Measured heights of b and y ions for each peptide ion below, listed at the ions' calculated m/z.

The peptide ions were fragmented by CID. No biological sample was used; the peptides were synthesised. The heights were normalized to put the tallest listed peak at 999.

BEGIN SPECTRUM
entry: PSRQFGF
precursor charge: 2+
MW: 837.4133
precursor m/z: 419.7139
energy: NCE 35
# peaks
[166.086,779] <y1>
[185.092,110] <b2>
[223.108,529] <y2>
[235.130,90] <b4^2>
[308.664,450] <b5^2>
[327.672,30] <y5^2>
[337.174,300] <b6^2>
[341.193,250] <b3>
[370.176,370] <y3>
[371.188,50] <y6^2>
[469.252,410] <b4>
[498.235,40] <y4>
[616.320,799] <b5>
[654.336,470] <y5>
[673.342,999] <b6>
[741.368,989] <y6>
END SPECTRUM

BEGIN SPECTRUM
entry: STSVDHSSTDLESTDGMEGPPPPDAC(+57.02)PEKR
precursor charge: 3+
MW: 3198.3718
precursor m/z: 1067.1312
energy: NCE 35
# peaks
[303.214,30] <y2>
[345.174,10] <y5^2>
[357.656,50] <b7^2>
[380.692,40] <y6^2>
[401.172,20] <b8^2>
[438.206,30] <y7^2>
[451.696,40] <b9^2>
[486.732,20] <y8^2>
[490.214,20] <b5>
[509.210,20] <b10^2>
[529.309,250] <y4>
[535.258,160] <y9^2>
[565.752,10] <b11^2>
[583.785,250] <y10^2>
[627.273,140] <b6>
[630.273,10] <b12^2>
[632.311,579] <y11^2>
[660.822,180] <y12^2>
[673.789,40] <b13^2>
[689.340,140] <y5>
[714.305,130] <b7>
[724.313,50] <b14^2>
[725.343,150] <y13^2>
[760.377,999] <y6>
[781.826,150] <b15^2>
[790.863,90] <y14^2>
[801.337,150] <b8>
[810.337,220] <b16^2>
[819.374,969] <y15^2>
[875.404,140] <y7>
[876.888,130] <y16^2>
[902.385,250] <b9>
[927.411,140] <y17^2>
[940.379,30] <b18^2>
[968.889,100] <b19^2>
[970.927,190] <y18^2>
[972.457,350] <y8>
[1017.412,460] <b10>
[1035.449,579] <y19^2>
[1069.510,110] <y9>
[1091.991,170] <y20^2>
[1114.468,30] <b22^2>
[1130.496,240] <b11>
[1149.504,140] <y21^2>
[1166.562,709] <y10>
[1200.028,130] <y22^2>
[1220.508,210] <b24^2>
[1243.544,380] <y23^2>
[1256.027,30] <b25^2>
[1259.539,360] <b12>
[1263.615,500] <y11>
[1287.060,280] <y24^2>
[1320.636,450] <y12>
[1336.042,80] <b26^2>
[1346.571,120] <b13>
[1355.590,320] <y25^2>
[1384.568,90] <b27^2>
[1413.103,230] <y26^2>
[1447.618,110] <b14>
[1449.090,120] <b28^2>
[1449.679,200] <y13>
[1462.637,60] <y27^2>
[1506.153,60] <y28^2>
[1513.137,40] <b29^2>
[1556.677,20] <y29^2>
[1562.645,390] <b15>
[1580.720,60] <y14>
[1619.667,20] <b16>
[1637.741,80] <y15>
[1750.707,100] <b17>
[1879.750,190] <b18>
[1936.771,230] <b19>
[1940.848,40] <y18>
END SPECTRUM

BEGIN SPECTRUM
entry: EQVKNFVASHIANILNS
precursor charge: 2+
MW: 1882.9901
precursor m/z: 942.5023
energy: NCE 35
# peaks
[333.177,30] <y3>
[357.177,20] <b3>
[446.261,30] <y4>
[484.762,10] <y9^2>
[485.272,10] <b4>
[560.304,120] <y5>
[570.793,20] <b10^2>
[599.315,50] <b5>
[627.336,30] <b11^2>
[631.341,80] <y6>
[643.349,10] <y12^2>
[662.854,60] <b12^2>
[700.370,20] <y13^2>
[719.875,260] <b13^2>
[744.425,100] <y7>
[746.383,100] <b6>
[764.418,100] <y14^2>
[776.418,999] <b14^2>
[813.952,60] <y15^2>
[832.960,829] <b15^2>
[845.452,160] <b7>
[877.981,50] <y16^2>
[881.484,809] <y8>
[889.981,879] <b16^2>
[916.489,250] <b8>
[968.516,300] <y9>
[1003.521,70] <b9>
[1039.553,380] <y10>
[1138.621,140] <y11>
[1140.580,170] <b10>
[1253.664,320] <b11>
[1285.690,90] <y12>
[1324.701,230] <b12>
[1399.733,130] <y13>
[1438.744,80] <b13>
[1527.828,50] <y14>
[1551.828,70] <b14>
[1626.896,10] <y15>
[1664.912,10] <b15>
END SPECTRUM

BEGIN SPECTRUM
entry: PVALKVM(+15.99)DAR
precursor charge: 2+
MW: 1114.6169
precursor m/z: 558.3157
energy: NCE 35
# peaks
[175.119,59] <y1>
[197.128,71] <b2>
[246.156,940] <y2>
[268.166,200] <b3>
[361.183,24] <y3>
[368.195,35] <y6^2>
[381.250,118] <b4>
[424.737,12] <y7^2>
[460.255,306] <y8^2>
[508.218,82] <y4>
[509.345,165] <b5>
[607.287,306] <y5>
[608.413,129] <b6>
[735.382,270] <y6>
[755.448,24] <b7>
[848.466,129] <y7>
[870.475,999] <b8>
[919.503,188] <y8>
[941.512,35] <b9>
END SPECTRUM

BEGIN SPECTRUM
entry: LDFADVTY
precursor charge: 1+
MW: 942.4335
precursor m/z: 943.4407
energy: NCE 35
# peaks
[283.129,10] <y2>
[376.187,20] <b3>
[447.224,50] <b4>
[497.224,20] <y4>
[562.251,150] <b5>
[568.261,20] <y5>
[661.319,999] <b6>
[715.330,60] <y6>
[762.367,669] <b7>
END SPECTRUM

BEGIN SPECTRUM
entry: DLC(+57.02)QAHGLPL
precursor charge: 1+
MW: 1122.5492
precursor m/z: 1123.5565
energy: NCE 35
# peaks
[536.319,20] <y5>
[588.245,20] <b5>
[725.304,90] <b6>
[782.325,180] <b7>
[895.445,999] <y8>
[992.462,40] <b9>
[1008.530,40] <y9>
END SPECTRUM

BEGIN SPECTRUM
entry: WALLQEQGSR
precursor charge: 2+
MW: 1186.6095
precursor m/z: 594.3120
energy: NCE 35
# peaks
[175.119,20] <y1>
[258.124,509] <b2>
[262.151,60] <y2>
[319.172,240] <y3>
[352.670,20] <y6^2>
[371.208,500] <b3>
[409.212,20] <y7^2>
[447.231,270] <y4>
[465.754,240] <y8^2>
[484.292,270] <b4>
[501.272,40] <y9^2>
[576.274,609] <y5>
[612.350,140] <b5>
[704.332,999] <y6>
[741.393,110] <b6>
[817.416,939] <y7>
[869.452,130] <b7>
[926.473,90] <b8>
[930.500,879] <y8>
[1001.537,120] <y9>
[1013.505,30] <b9>
END SPECTRUM

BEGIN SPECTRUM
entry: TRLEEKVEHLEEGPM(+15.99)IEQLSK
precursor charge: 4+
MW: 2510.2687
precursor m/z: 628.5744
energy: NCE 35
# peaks
[234.145,55] <y2>
[258.156,14] <b2>
[347.229,55] <y3>
[359.211,42] <y6^2>
[371.240,28] <b3>
[412.563,42] <b10^3>
[428.748,28] <b7^2>
[432.728,14] <y7^2>
[455.577,97] <b11^3>
[475.287,125] <y4>
[481.255,458] <y8^2>
[493.269,28] <b8^2>
[498.591,97] <b12^3>
[500.283,166] <b4>
[509.766,278] <y9^2>
[517.599,264] <b13^3>
[549.949,541] <b14^3>
[552.603,28] <y14^3>
[561.799,166] <b9^2>
[574.287,69] <y10^2>
[585.626,55] <y15^3>
[598.961,319] <b15^3>
[604.330,500] <y5>
[618.341,97] <b10^2>
[636.656,28] <b16^3>
[638.808,14] <y11^2>
[671.338,194] <y17^3>
[679.670,153] <b17^3>
[682.862,125] <b11^2>
[695.350,42] <y12^2>
[714.353,28] <y18^3>
[717.414,527] <y6>
[722.356,222] <b18^3>
[747.383,444] <b12^2>
[752.047,28] <y19^3>
[757.420,55] <b6>
[760.051,236] <b19^3>
[763.880,28] <y13^2>
[775.894,999] <b13^2>
[789.062,153] <b20^3>
[804.081,14] <y20^3>
[824.420,28] <b14^2>
[828.401,42] <y14^2>
[856.489,42] <b7>
[864.450,125] <y7>
[877.935,28] <y15^2>
[897.938,458] <b15^2>
[954.480,83] <b16^2>
[961.502,42] <y8>
[1018.524,55] <y9>
[1083.031,28] <b18^2>
[1147.566,14] <y10>
END SPECTRUM

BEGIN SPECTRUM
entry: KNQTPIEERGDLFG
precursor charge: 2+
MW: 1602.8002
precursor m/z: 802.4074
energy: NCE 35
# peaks
[243.145,40] <b2>
[336.192,10] <y3>
[371.204,20] <b3>
[472.251,40] <b4>
[548.791,20] <b9^2>
[566.785,10] <y10^2>
[617.309,30] <y11^2>
[634.815,350] <b11^2>
[664.341,110] <y6>
[682.388,70] <b6>
[691.357,100] <b12^2>
[738.360,80] <y13^2>
[764.891,260] <b13^2>
[793.384,490] <y7>
[811.431,30] <b7>
[922.427,110] <y8>
[940.473,30] <b8>
[1035.510,30] <y9>
[1096.575,20] <b9>
[1132.563,999] <y10>
[1233.611,230] <y11>
[1268.623,20] <b11>
[1361.670,90] <y12>
[1475.713,170] <y13>
END SPECTRUM

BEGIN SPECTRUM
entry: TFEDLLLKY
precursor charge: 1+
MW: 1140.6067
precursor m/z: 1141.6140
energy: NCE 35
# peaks
[378.166,40] <b3>
[423.260,110] <y3>
[493.193,130] <b4>
[536.344,180] <y4>
[606.277,260] <b5>
[649.428,180] <y5>
[719.361,679] <b6>
[764.455,90] <y6>
[832.445,629] <b7>
[893.498,40] <y7>
[960.540,999] <b8>
END SPECTRUM

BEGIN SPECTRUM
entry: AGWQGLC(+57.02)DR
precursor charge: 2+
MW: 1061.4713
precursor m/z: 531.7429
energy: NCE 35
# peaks
[175.119,20] <y1>
[290.146,50] <y2>
[315.145,320] <b3>
[374.674,30] <y6^2>
[443.204,200] <b4>
[450.177,340] <y3>
[467.714,460] <y7^2>
[496.224,60] <y8^2>
[500.225,50] <b5>
[563.261,120] <y4>
[613.309,80] <b6>
[620.282,999] <y5>
[748.341,330] <y6>
[773.340,30] <b7>
[888.367,40] <b8>
[934.420,10] <y7>
END SPECTRUM

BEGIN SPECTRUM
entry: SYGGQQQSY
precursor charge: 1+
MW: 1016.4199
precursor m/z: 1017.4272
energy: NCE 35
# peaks
[397.172,50] <y3>
[493.204,90] <b5>
[525.230,170] <y4>
[621.263,380] <b6>
[653.289,40] <y5>
[710.310,80] <y6>
[749.321,999] <b7>
[767.332,869] <y7>
[836.353,779] <b8>
[930.395,30] <y8>
END SPECTRUM